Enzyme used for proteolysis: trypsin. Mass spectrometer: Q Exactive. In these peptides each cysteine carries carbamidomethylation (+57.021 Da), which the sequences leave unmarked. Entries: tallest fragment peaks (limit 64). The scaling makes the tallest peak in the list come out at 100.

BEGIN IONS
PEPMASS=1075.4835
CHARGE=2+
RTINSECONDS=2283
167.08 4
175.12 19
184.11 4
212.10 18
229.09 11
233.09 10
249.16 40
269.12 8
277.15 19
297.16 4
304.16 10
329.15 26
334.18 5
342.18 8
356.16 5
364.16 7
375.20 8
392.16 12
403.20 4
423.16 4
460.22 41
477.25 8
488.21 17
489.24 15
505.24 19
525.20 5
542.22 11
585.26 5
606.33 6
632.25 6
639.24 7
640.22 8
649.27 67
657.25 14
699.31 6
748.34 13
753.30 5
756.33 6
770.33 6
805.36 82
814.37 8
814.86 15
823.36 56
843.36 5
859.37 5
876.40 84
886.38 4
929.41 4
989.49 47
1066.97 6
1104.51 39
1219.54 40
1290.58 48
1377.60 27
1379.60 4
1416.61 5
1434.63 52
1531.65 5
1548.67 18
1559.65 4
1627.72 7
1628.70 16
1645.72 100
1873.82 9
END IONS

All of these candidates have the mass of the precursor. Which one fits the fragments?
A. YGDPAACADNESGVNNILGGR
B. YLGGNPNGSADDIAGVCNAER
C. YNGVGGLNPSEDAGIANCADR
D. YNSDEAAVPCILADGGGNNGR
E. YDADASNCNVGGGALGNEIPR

Best fit: B

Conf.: near certain, 99%
Annotation:
ion	m/z
y1	175.12
y2	304.16
y3	375.20
y4	489.24
y5	649.27
y6	748.34
y7	805.36
y8	876.40
y9	989.49
y10	1104.51
y11	1219.54
y12	1290.58
y13	1377.60
y14	1434.63
y15	1548.67
y16	1645.72
y16^2	823.36
y19	1873.82
b2	277.15
b3	334.18
b5	505.24
y5-17	632.25
y8-17	859.37
y14-18	1416.61
y15-17	1531.65
y16-18	1627.72
y16-17	1628.70
y16-18^2	814.37
y16-17^2	814.86
b5-17	488.21
b6-17	585.26
b7-17	699.31
b8-17	756.33
b9-17	843.36
a2	249.16
a5	477.25
precursor-17^2	1066.97
int NP-28	184.11
int NP	212.10
int GGN	229.09
int GNP	269.12
int LGGN	342.18
int PNGS	356.16
int PNGSAD	542.22